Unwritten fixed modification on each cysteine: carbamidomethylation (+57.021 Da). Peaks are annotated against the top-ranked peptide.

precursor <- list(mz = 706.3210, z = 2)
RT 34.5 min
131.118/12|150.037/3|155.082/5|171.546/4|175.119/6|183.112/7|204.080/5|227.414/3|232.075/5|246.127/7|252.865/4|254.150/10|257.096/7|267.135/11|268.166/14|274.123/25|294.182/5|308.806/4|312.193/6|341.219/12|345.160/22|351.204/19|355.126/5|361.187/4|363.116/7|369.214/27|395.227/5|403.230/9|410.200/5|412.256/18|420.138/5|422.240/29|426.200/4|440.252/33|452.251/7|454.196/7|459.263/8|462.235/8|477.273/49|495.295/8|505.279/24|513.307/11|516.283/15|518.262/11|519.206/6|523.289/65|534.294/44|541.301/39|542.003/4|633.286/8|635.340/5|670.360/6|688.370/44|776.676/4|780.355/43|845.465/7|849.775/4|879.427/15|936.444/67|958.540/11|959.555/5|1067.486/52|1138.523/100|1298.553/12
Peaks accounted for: y1 +R 175.119, y3 +VE 403.230, y4 +D 518.262, y5 +D 633.286, y6 +F 780.355, y7 +V 879.427, y8 +G 936.444, y9 +M 1067.486, y10 +A 1138.523, y11 +C 1298.553, b2 +IC 274.123, b3 +A 345.160, a2 246.127, int(CAM) 363.116, int(CAMG) 420.138
Peptide candidates:
1. ICAMGVFDDVER 0.99
PTMs: only the fixed ones; Molecular formula: C59H94N16O20S2; Theoretical neutral mass: 1410.6272 Da; Error: +0.2 ppm; Explained intensity: 38%; From protein: Hydroxyacylglutathione hydrolase (gloB3, A0A0D8FSA8); Species: Ferrimicrobium acidiphilum; Observed mass: 1410.627 Da; Termini: one end was not made by the enzyme; Residues the ladder does not order: V10-E11

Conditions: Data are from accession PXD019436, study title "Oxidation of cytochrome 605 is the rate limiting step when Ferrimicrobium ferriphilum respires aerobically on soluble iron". Species sampled: Ferrimicrobium acidiphilum DSM 19497. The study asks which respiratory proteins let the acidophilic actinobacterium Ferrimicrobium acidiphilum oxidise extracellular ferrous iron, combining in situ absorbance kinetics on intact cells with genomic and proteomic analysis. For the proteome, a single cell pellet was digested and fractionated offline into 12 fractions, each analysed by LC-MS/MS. The sample: strain: DSM 19497; material: cells. Proteolysis: trypsin. Fragment spectra were generated by HCD and measured on Orbitrap Fusion.